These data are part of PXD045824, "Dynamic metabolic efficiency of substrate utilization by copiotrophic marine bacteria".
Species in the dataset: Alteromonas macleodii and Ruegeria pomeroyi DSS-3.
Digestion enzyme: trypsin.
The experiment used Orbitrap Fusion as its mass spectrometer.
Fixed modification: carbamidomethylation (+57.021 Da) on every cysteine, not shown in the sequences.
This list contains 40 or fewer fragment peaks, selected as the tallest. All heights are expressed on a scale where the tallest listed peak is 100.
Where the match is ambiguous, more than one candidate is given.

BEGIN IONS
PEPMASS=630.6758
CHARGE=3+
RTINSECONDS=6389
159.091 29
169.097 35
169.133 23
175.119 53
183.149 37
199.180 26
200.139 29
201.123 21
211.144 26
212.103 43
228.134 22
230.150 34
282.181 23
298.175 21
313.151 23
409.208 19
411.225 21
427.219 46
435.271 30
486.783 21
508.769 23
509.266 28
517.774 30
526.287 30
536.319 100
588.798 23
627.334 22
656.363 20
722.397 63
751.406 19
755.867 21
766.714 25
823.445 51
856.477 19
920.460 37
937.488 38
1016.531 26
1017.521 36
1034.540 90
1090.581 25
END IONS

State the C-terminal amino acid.
Arginine, written R.

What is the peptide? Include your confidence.
TKPLSEVTPNTWTFLR
Probability: 0.99

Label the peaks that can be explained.
159.091 → imm W
175.119 → y1
183.149 → int PL-CO
201.123 → int LS
211.144 → int PL
212.103 → int PN
230.150 → b2
298.175 → int PLS
313.151 → int TPN
427.219 → int PLSE
435.271 → y3
508.769 → y8-H2O++
509.266 → y8-NH3++
517.774 → y8++
526.287 → int PLSEV
536.319 → y4
627.334 → int PLSEVT
656.363 → b6
722.397 → y5
823.445 → y6
856.477 → b8
920.460 → y7-NH3
937.488 → y7
1016.531 → y8-H2O
1017.521 → y8-NH3
1034.540 → y8

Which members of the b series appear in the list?
b2, b6 and b8.

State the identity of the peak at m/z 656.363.
The annotation at m/z 656.363 is b6, which stands for the first 6 residues (TKPLSE), charge 1+.

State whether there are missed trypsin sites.
No, none.